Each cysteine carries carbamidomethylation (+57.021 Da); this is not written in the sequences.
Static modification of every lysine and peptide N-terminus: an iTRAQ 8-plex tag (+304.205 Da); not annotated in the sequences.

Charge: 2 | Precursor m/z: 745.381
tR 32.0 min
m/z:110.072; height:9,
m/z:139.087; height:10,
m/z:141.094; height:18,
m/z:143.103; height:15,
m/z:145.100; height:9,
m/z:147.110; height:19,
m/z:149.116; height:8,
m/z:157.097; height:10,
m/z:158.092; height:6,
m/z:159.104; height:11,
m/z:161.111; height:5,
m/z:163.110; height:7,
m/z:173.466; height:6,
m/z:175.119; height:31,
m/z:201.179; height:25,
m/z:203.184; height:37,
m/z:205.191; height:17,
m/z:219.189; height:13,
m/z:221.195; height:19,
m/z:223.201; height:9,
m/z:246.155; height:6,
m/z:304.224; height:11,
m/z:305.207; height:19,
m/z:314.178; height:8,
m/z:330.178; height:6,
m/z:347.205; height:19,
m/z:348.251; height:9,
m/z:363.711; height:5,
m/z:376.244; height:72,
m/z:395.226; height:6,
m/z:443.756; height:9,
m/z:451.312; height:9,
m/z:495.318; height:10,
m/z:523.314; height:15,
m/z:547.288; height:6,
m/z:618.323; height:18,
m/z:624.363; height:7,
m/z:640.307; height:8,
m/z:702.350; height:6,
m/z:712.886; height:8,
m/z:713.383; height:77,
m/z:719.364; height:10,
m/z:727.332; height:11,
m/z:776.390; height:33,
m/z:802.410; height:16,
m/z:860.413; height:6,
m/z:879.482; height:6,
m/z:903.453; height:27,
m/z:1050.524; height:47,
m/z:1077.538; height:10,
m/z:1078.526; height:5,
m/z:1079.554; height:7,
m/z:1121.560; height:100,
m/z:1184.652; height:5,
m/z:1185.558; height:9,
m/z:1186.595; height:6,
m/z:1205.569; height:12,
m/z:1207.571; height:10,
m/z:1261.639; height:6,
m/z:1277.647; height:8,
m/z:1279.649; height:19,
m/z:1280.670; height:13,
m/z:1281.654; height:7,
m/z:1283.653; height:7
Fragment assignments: y1+ +R (175.12), y2+ +A (246.16), y3+ +T (347.21), y5+ +AE (547.29), y6+ +A (618.32), y7+ +T (719.36), b1+ +A (376.24), b2+ +F (523.31), b3+ +T (624.36), y1-NH3+ (158.09), y3-NH3+ (330.18), y7-NH3+ (702.35), y9-CH4SO+ (903.45), b6-CH4SO+ (879.48), a1+ (348.25), a2+ (495.32), precursor-CH4SO++ (713.38)
ID: AFTM[Oxidation]TAAETAR
Match confidence: 0.99
Formula: C56[13C]7H104N17[15N]O21S
Theoretical neutral mass: 1488.7549 Da
Intensity explained: 33%
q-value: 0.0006
Order taken from the database: A7-E8

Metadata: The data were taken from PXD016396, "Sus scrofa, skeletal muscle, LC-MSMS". Species: Sus scrofa domesticus. Digestion protease: trypsin. Tandem mass spectra were obtained on Orbitrap Fusion by means of HCD fragmentation.